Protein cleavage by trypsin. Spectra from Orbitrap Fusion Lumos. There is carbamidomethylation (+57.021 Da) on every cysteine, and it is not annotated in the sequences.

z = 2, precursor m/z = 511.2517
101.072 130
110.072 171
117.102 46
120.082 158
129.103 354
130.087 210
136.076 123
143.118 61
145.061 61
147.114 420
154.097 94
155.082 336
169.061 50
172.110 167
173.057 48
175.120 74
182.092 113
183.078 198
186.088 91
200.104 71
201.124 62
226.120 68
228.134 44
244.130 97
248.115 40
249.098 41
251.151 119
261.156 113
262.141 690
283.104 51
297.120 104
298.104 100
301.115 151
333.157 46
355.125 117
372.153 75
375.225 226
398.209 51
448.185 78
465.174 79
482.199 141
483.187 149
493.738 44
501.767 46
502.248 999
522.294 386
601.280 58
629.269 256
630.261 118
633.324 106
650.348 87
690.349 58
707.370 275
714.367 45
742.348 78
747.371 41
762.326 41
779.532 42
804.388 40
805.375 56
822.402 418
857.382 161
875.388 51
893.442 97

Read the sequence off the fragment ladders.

The precursor at m/z 511.2517, charge 2+, has a neutral mass of 1020.489 Da.

y ions: C-terminus first, starting mass water plus a proton (19.018):
y1 147.114: +128.096 = K
y2 262.141: +115.027 = D
y3 375.225: +113.084 = L/I
y4 522.294: +147.069 = F
y5 650.348: +128.054 = Q
y6 707.370: +57.022 = G
y7 822.402: +115.032 = a gap consistent with D
y8 893.442: +71.040 = A
Delta (MH+ - last y): 128.05 = Q

The b ions, taken from the N-terminus, build up from a proton (1.007):
b2 200.104: +199.097 = possibly A + Q (order not shown)
b4 372.153: +172.049 = possibly D + G (order not shown)
b? 875.388: +503.235 = a gap, left open
Taking water and the last b ion from MH+ leaves 128.10 = K

That gives QA[115.032]GQFLDK; these steps do not settle the rest. L = Leu or Ile.

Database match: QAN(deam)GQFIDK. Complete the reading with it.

115.032 Da is N(deam), whose residues add up to 115.027.
Peptide mass: 1020.488 Da (calculated).

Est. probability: 0.99
Peak annotations:
ion	m/z
parent-H2O(2+)	502.248
y2	262.141
y1	147.114
y7	822.402
y4	522.294
y1-H2O	129.103
y6	707.370
b6-H2O	629.269
y3	375.225
y1-NH3	130.087
b2-NH3	183.078
a2	172.110
b8-H2O	857.382
imm(F)	120.082
N(deam)GQ internal	301.115
b5-NH3	483.187
b5-H2O	482.199
a1	101.072
b4-NH3	355.125
b2-H2O	182.092
y5-NH3	633.324
b3-H2O	297.120
b3-NH3	298.104
y2-H2O	244.130
y8	893.442
GQ internal	186.088
y5	650.348
b7-H2O	742.348
N(deam)GQF internal	448.185
b4	372.153
b2	200.104
N(deam)G-CO internal	145.061
y6-NH3	690.349
y7-NH3	805.375
b8	875.388
N(deam)G internal	173.057
GQF internal	333.157
y7-H2O	804.388